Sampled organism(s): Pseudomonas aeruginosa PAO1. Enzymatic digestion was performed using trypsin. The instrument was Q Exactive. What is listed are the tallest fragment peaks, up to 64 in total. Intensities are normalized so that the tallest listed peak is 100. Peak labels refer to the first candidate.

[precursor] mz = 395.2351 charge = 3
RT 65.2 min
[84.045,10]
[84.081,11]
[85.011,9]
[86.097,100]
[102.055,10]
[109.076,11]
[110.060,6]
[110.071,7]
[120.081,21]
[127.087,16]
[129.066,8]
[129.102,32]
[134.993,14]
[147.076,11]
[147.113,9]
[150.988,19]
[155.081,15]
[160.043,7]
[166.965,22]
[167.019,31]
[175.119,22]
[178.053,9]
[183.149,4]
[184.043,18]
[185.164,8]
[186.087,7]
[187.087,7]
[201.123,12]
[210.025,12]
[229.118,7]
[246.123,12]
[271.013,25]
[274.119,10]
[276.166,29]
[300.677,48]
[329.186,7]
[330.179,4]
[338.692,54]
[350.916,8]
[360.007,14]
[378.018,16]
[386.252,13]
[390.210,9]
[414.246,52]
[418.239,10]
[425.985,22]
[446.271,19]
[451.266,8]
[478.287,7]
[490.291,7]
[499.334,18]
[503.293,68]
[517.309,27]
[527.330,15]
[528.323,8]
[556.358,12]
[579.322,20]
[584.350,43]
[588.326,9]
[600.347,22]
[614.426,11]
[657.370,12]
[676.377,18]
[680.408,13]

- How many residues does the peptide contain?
  Peptide length = 12 residues.

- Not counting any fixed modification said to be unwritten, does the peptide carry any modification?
  No, nothing to report.

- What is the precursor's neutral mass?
  (m/z − 1.00728) × 3 = 1182.683 Da.

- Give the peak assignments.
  {"175.119": "y1+ +R", "276.166": "y2+ +T", "446.271": "y4+ +GL", "503.293": "y5+ +G", "600.347": "y6+ +P", "300.677": "y6++", "657.370": "y7+ +G", "329.186": "y7++", "414.246": "b4+", "527.330": "b5+ +L", "584.350": "b6+ +G", "120.081": "b2-NH3++", "386.252": "a4+", "499.334": "a5+", "556.358": "a6+", "127.087": "int GP-CO", "155.081": "int GP", "86.097": "imm(L/I)"}

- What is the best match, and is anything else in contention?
  - RVSALGPGGLTR [0.99]

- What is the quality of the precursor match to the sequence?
  The calculated m/z is 395.2350, so the error is +0.1 ppm.